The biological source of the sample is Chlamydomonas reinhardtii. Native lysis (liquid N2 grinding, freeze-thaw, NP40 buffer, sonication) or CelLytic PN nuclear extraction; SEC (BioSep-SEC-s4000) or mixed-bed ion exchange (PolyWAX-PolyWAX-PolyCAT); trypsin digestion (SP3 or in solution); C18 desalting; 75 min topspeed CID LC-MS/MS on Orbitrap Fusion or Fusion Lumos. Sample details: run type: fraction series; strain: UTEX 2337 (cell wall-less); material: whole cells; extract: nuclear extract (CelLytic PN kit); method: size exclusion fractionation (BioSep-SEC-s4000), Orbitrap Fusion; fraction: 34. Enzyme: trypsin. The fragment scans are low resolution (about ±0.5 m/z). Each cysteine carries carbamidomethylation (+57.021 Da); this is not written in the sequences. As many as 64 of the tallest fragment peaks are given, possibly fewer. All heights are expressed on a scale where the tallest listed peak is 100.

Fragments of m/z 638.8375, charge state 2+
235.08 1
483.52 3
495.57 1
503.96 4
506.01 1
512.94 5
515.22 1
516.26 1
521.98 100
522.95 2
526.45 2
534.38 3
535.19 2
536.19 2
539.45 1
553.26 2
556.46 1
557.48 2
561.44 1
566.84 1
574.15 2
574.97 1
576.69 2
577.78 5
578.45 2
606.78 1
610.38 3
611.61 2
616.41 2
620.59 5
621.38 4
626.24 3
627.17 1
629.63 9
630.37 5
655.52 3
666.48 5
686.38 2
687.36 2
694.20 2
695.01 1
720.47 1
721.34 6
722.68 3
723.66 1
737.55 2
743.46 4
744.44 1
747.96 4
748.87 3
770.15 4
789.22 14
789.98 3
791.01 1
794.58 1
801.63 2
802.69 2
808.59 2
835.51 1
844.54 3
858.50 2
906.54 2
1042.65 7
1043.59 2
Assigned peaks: y7 (743.46), y8 +T (844.54), y10 +PT (1042.65), y10(2+) (521.98), b5 (534.38), precursor-H2O(2+) (629.63), y7 M+1 (744.44), y10 M+1 (1043.59)
Top candidate: YAPTTGPLSLEK
Est. probability: 99%
Other candidates: none in contention
Mods: none
Formula: C58H93N13O19
Precursor error: -8.3 ppm
Backbone bonds with an ion: 3 of 11
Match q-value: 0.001
Order taken from the database: Y1-A2, P3-T4, G6-K12